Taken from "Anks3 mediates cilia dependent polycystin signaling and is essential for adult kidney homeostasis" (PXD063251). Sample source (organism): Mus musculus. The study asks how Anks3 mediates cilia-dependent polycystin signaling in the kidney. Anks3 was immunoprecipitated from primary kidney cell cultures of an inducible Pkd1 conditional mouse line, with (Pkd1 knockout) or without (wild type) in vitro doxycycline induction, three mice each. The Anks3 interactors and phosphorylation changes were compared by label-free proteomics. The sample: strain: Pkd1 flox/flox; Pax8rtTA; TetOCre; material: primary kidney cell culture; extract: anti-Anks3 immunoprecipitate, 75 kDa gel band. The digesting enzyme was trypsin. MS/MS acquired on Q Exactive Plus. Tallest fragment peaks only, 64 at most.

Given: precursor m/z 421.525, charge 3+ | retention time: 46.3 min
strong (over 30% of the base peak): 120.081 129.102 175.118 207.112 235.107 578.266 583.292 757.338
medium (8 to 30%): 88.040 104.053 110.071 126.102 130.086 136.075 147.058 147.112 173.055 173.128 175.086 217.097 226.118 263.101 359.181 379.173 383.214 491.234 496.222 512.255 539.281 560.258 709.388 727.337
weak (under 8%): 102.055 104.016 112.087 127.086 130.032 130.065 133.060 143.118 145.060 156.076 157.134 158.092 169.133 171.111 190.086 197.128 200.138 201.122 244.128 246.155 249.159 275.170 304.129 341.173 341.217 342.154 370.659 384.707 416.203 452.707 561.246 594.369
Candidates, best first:
- DGVSFC[+71.0371]AEHAR, probability 0.90
Modified residues: propionamide on C6; Formula: C52H79N17O18S; Monoisotopic mass: 1261.5510 Da; Bond coverage: 9 of 10; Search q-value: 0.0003; Protein match: KAT8 regulatory NSL complex subunit 2 (Kansl2, Q8BQR4); Measured neutral mass: 1261.553 Da; Stretches of unproven order: D1-G2
Fragment matches: 175.12 y1, 246.16 y2, 383.21 y3, 512.26 y4, 583.29 y5, 757.34 y6, 379.17 y6++, 452.71 y7++, 496.22 y8++, 173.06 b2, 158.09 y1-NH3, 370.66 y6-NH3++, 88.04 a1, 145.06 a2, 244.13 a3, 102.06 Imm-E, 110.07 Imm-H, 112.09 Imm-R-NH3, 120.08 Imm-F